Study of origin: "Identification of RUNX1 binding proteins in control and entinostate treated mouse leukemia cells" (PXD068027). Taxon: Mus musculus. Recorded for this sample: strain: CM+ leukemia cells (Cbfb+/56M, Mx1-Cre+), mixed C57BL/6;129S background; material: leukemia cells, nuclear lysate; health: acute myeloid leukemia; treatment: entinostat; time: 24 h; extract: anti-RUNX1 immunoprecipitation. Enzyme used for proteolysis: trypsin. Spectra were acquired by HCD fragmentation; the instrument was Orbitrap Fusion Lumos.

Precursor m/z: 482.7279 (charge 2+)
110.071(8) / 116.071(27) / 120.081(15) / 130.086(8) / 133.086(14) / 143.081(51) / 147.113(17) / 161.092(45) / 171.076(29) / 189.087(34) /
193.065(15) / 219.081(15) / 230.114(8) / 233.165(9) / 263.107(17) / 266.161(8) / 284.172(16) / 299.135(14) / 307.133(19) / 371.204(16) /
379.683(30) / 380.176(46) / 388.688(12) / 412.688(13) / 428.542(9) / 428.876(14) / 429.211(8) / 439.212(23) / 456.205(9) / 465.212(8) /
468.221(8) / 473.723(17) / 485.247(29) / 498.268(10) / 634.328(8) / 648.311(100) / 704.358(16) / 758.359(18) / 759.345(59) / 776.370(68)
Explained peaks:
147.113 → y1 +K
284.172 → y2 +H
371.204 → y3 +S
485.247 → y4 +N
648.311 → y5 +Y
776.370 → y6 +Q
388.688 → y6^2+
439.212 → y7^2+ +T
189.087 → b2 +ST
130.086 → y1-NH3
266.161 → y2-H2O
468.221 → y4-NH3
758.359 → y6-H2O
759.345 → y6-NH3
379.683 → y6-H2O^2+
380.176 → y6-NH3^2+
171.076 → b2-H2O
299.135 → b3-H2O
161.092 → a2
473.723 → precursor-H2O^2+
230.114 → internal TQ
110.071 → H immonium
Match: STQYNSHK
Match confidence: near certain, 99%
Molecular formula: C40H61N13O15
Precursor error: +0.2 ppm
Matched intensity: 69%
Backbone bonds with an ion: 7 of 7
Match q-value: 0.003
Neutral mass: 963.441 Da
Termini: one end was not made by the enzyme
Order not shown by the fragments: none